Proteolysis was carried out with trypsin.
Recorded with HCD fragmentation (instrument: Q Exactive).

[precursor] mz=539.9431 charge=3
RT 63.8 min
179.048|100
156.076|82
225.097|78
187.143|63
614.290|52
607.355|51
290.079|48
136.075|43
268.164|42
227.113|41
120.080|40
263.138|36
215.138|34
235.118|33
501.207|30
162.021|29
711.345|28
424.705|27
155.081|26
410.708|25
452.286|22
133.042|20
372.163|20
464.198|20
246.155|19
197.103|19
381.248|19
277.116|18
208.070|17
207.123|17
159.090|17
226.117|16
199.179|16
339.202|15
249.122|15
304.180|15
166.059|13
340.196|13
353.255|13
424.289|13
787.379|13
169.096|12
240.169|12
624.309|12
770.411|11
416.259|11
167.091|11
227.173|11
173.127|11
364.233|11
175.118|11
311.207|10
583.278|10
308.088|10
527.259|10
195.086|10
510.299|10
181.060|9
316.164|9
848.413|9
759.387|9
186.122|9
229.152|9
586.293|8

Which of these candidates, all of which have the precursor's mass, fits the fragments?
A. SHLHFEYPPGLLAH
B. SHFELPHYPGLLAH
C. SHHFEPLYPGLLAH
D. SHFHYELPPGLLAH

Answer: B
How many b and y ions does each candidate match? 8 for A, 14 for B, 11 for C and 9 for D.

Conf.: almost certain, 99%
Matched peaks: {"imm. F": 120.080, "imm. Y": 136.075, "y1+": 156.076, "a2+": 197.103, "b2+": 225.097, "y2+": 227.113, "int. PGL": 268.164, "y6++": 304.180, "y3+": 340.196, "b3+": 372.163, "int. PGLL": 381.248, "b7++": 424.705, "int. PGLLA": 452.286, "b4+": 501.207, "y5+": 510.299, "int. HFEL": 527.259, "b10++": 583.278, "a5+": 586.293, "y6+": 607.355, "b5+": 614.290, "b6+": 711.345, "y7+": 770.411}